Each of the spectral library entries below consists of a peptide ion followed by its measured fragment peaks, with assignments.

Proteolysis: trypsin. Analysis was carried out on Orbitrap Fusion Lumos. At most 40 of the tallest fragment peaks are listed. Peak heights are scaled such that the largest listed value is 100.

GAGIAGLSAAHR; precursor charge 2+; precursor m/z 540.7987
> x=110.071, int=2, id=immonium H
> x=120.081, int=2
> x=129.066, int=3, id=b2
> x=136.076, int=2
> x=143.118, int=12, id=int. GI-CO
> x=155.081, int=2
> x=171.113, int=3, id=int. GI
> x=175.119, int=10, id=y1
> x=186.087, int=9, id=b3
> x=197.128, int=3
> x=223.155, int=2
> x=242.150, int=2, id=int. AGI
> x=253.166, int=2
> x=254.150, int=2
> x=257.125, int=6
> x=268.165, int=2
> x=271.176, int=17, id=a4
> x=295.151, int=3, id=y2-NH3
> x=299.172, int=6, id=b4
> x=312.178, int=3, id=y2
> x=325.187, int=3
> x=342.213, int=8
> x=367.173, int=2, id=int. SAAH
> x=383.215, int=3, id=y3
> x=399.235, int=2
> x=454.252, int=7, id=y4
> x=503.283, int=2, id=y11-H2O^2
> x=524.257, int=4, id=y5-NH3
> x=654.367, int=9, id=y6
> x=694.365, int=4, id=y7-NH3
> x=711.388, int=63, id=y7
> x=763.410, int=2
> x=764.414, int=2, id=y8-H2O
> x=765.401, int=5, id=y8-NH3
> x=782.425, int=100, id=y8
> x=830.439, int=2
> x=895.509, int=3, id=y9
> x=952.533, int=8, id=y10
> x=1045.550, int=3
> x=1062.573, int=2
Probability: 99%